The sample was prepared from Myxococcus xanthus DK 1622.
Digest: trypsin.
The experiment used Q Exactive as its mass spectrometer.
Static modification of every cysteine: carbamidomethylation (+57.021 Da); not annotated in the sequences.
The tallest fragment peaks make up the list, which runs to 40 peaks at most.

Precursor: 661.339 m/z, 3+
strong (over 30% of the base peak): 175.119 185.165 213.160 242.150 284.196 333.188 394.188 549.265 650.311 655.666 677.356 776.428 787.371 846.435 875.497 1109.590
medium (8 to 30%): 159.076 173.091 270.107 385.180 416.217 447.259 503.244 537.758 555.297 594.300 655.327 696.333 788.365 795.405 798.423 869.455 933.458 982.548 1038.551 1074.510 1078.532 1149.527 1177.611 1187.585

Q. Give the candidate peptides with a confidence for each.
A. ASETGHLVLSTVHTTDASR
Reliability: 99%
Alternative assignments: -

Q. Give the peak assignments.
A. [(175.12, "y1"), (333.19, "y3"), (549.27, "y5"), (650.31, "y6"), (787.37, "y7"), (394.19, "y7^2"), (1074.51, "y10"), (537.76, "y10^2"), (1187.59, "y11"), (594.30, "y11^2"), (159.08, "b2"), (696.33, "b7"), (795.41, "b8"), (385.18, "y7-H2O^2"), (270.11, "b3-H2O"), (1177.61, "b12-H2O"), (655.33, "parent-H2O^3"), (655.67, "parent-NH3^3"), (185.17, "int. LV-CO"), (213.16, "int. LV")]
Likely also present: AAVVLAHGLSQTR, charge 2, m/z 661.88; its peaks: b3 242.15, y7 798.42, y8 869.46, y9 982.55